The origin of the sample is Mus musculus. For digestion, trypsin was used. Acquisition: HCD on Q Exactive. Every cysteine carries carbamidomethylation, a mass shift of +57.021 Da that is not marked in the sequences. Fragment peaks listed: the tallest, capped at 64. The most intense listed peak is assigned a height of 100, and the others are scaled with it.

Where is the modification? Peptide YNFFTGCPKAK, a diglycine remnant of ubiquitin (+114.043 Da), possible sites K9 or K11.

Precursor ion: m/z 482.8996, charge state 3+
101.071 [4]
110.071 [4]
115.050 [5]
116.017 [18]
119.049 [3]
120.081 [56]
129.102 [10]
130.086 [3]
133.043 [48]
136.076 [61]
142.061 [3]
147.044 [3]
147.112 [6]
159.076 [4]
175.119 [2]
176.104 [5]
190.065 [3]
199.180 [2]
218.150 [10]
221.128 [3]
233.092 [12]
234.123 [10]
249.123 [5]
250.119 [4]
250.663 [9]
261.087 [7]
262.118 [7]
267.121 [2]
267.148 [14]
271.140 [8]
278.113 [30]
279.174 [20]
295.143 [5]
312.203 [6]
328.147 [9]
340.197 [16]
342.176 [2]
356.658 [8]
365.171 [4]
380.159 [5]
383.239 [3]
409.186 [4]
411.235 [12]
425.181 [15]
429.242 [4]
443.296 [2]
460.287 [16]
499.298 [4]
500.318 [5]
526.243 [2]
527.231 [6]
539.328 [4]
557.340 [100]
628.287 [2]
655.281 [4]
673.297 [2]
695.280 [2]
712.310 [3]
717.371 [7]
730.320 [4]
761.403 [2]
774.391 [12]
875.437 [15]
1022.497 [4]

K9 bears the modification, and the peptide is YNFFTGCPK[GG]AK. When tested against y1 at 147.112 and y2 at 218.150, the placement at K9 holds and the placement at K11 does not.

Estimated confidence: 0.99
Interpreted peaks: y1 147.112, y2 218.150, y3 460.287, y4 557.340, y4++ 279.174, y5 717.371, y6 774.391, y7 875.437, y8 1022.497, b2 278.113, b3 425.181, b5 673.297, b6 730.320, y1-H2O 129.102, y1-NH3 130.086, y4-H2O 539.328, b2-NH3 261.087, b5-H2O 655.281, b6-H2O 712.310, a2 250.119, internal TG 159.076, internal FT-CO 221.128, internal NF-CO 234.123, internal FT 249.123, internal NF 262.118, internal FF-CO 267.148, internal FF 295.143, internal PK[GG]-CO 312.203, internal PK[GG] 340.197, internal NFF 409.186, internal PK[GG]A 411.235, immonium F 120.081, immonium C(cam) 133.043, immonium Y 136.076